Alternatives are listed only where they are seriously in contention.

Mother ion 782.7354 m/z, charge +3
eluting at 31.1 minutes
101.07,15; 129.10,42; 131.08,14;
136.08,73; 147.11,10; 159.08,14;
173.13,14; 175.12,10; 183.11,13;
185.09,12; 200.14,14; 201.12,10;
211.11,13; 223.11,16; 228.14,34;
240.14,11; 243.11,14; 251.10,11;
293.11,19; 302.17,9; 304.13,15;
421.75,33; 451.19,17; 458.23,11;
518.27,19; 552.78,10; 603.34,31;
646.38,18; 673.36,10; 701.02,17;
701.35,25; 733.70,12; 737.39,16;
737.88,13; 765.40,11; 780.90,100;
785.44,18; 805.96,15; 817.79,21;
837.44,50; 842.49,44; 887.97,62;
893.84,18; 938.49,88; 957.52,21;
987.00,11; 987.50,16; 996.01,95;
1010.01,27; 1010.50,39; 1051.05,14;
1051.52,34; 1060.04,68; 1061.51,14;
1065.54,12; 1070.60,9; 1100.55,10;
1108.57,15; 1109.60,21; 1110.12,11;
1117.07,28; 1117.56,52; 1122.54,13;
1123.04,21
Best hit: INQDTTISQQLSLWDQRGSR
Est. probability: 0.70
Not ruled out: INQDTTISQQISLWDQRGSR (prob. 0.25)
I/L variants: identical fragment masses.
Precursor neutral mass: 2345.184 Da
Peak annotations under the best match:
175.12: y1
603.34: y5
302.17: y5^2+
552.78: y9^2+
673.36: y11^2+
737.39: y12^2+
780.90: y13^2+
837.44: y14^2+
887.97: y15^2+
938.49: y16^2+
996.01: y17^2+
1060.04: y18^2+
1117.07: y19^2+
228.14: b2
987.00: y17-H2O^2+
987.50: y17-NH3^2+
1051.52: y18-NH3^2+
211.11: b2-NH3
200.14: a2
173.13: IS-CO internal
183.11: IS-H2O internal
201.12: IS internal
243.11: NQ internal
101.07: Q immonium
1117.56: y19^2+ 13C
Further peaks fit a co-eluting peptide: ASYEINPHGPNQPIKLEGLIDPVKGQWK, 4+, precursor 782.92. Ions: y1 147.11, b2 159.08, b4 451.19, y4 518.27, y7 842.49, y8 957.52, y9 1070.60

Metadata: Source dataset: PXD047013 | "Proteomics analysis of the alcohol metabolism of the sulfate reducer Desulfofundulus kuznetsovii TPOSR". Sample: Desulfofundulus sp. TPOSR. Sample details: strain: TPOSR (DSM 110707); genome: GCF_011393055.1; material: cells; treatment: lactate (20 mM) as electron donor; time: mid-exponential phase. Peptides were generated by digestion with trypsin. Acquisition details: instrument Orbitrap Exploris 480, fragmentation HCD.